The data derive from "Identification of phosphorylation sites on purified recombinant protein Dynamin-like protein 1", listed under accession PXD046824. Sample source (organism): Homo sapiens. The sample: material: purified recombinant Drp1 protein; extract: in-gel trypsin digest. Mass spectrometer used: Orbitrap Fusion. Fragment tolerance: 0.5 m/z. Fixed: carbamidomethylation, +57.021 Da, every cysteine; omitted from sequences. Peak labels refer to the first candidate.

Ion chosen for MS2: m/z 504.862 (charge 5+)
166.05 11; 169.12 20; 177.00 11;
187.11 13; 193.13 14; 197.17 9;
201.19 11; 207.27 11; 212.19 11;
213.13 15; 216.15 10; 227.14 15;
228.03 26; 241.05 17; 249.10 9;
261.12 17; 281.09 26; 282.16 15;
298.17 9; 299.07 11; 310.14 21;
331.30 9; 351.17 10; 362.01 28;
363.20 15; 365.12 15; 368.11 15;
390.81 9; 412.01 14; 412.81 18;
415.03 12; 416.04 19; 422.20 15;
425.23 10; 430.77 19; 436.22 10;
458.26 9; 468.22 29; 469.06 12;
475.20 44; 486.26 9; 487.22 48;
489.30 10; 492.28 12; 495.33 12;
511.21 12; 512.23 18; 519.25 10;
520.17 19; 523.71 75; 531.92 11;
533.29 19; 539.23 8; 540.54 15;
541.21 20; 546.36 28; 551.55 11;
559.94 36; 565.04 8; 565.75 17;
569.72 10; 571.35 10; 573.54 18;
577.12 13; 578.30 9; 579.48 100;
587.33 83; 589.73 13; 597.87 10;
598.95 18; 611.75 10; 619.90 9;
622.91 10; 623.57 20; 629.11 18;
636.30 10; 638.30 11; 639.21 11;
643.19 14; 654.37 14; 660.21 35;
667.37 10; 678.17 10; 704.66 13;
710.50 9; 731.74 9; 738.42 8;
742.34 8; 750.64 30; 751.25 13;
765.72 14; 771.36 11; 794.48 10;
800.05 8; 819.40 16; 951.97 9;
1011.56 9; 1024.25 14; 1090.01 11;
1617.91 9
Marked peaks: -
Assignment: none found